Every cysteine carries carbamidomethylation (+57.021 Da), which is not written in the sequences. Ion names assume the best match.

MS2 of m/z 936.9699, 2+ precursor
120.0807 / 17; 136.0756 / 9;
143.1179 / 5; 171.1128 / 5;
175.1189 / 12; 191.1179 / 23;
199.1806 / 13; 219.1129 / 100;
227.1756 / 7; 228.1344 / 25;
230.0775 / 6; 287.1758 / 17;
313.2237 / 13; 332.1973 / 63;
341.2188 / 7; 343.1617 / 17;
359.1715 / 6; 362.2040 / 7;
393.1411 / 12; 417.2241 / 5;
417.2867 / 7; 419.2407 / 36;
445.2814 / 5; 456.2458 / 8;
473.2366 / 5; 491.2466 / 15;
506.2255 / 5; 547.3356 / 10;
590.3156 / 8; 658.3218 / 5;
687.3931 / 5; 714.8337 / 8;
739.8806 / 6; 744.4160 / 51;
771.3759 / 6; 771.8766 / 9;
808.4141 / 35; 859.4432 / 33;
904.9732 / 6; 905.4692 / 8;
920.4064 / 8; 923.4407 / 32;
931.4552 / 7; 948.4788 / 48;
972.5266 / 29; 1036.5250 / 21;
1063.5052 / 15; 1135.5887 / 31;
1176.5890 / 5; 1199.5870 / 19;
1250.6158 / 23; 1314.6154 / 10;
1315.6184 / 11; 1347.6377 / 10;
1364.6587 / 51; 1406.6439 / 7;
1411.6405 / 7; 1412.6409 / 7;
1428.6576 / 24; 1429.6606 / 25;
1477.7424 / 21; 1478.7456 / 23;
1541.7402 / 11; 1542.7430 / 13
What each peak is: 175.12 y1 +R, 419.24 y3 +PF, 547.34 y4 +K, 808.41 y7 +GGM[+15.9949], 923.44 y8 +D, 1036.53 y9 +L, 1199.59 y10 +Y, 1314.62 y11 +D, 1428.66 y12 +N, 714.83 y12++, 1541.74 y13 +I, 771.38 y13++, 219.11 b2 +FA, 332.20 b3 +I, 445.28 b4 +I, 687.39 y6-CH4SO, 744.42 y7-CH4SO, 859.44 y8-CH4SO, 972.53 y9-CH4SO, 1135.59 y10-CH4SO, 1250.62 y11-CH4SO, 1364.66 y12-CH4SO, 1411.64 y12-NH3, 1477.74 y13-CH4SO, 191.12 a2, 417.29 a4, 904.97 prec-CH4SO++, 199.18 int. II-CO, 227.18 int. II, 230.08 int. ND, 343.16 int. IND, 393.14 int. NDY, 456.25 int. IIND, 506.23 int. INDY, 120.08 immonium F, 136.08 immonium Y, 771.88 y13++ M+1, 905.47 prec-CH4SO++ M+1, 1315.62 y11 M+1, 1412.64 y12-NH3 M+1, 1429.66 y12 M+1, 1478.75 y13-CH4SO M+1, 1542.74 y13 M+1
Top hit: FAIINDYLDGGM[+15.9949]KPFR
Conf.: 0.99
Mods: oxidation on M12
Chemical formula: C86H129N21O24S
Theoretical neutral mass: 1871.9240 Da
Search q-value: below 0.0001
Residues whose order the peaks leave open: F1-A2, G10-M12, P14-F15
Likely interfering peptide: IGGLQDDIDPNFVENTK, 2+, precursor 937.96. Ions: 171.11 b2, 228.13 b3, 341.22 b4, 362.20 y3, 491.25 y4, 590.32 y5, 948.48 y8, 1063.51 y9, 1176.59 y10, 1406.64 y12

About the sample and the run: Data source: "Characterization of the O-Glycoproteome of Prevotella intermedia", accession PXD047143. The sample under study is from Prevotella intermedia ATCC 25611 = DSM 20706. Digestion: trypsin. The measurements were made on Orbitrap Fusion Lumos.